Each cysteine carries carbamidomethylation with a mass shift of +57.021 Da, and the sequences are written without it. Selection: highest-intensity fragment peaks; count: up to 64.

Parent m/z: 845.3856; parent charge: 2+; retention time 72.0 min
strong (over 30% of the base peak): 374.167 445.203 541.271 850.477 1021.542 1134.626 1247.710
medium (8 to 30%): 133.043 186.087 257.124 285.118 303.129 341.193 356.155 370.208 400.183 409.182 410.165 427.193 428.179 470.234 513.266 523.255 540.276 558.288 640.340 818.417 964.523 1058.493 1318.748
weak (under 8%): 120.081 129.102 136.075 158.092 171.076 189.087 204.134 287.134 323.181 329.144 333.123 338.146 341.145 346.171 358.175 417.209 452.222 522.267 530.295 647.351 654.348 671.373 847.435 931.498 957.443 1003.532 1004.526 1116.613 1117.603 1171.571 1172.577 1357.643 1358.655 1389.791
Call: TACWLTTQENYFR
Posterior probability: 90%
PTMs: only the fixed ones
Formula: C75H108N20O23S
Explained intensity: 7%
Bond coverage: 4 of 12
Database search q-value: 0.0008
Precursor neutral mass: 1688.757 Da
Peaks accounted for: imm F 120.081 | imm C(cam) 133.043 | imm Y 136.075 | y1-NH3 158.092 | b3 333.123 | y7 957.443 | y8 1058.493 | y9 1171.571 | y9 M+1 1172.577 | y10 1357.643 | y10 M+1 1358.655

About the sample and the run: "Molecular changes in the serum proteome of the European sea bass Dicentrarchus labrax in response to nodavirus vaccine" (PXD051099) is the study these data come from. The sample under study is from Dicentrarchus labrax. The sample: material: blood serum. Protease used: trypsin. Data were collected on Orbitrap Exploris 480.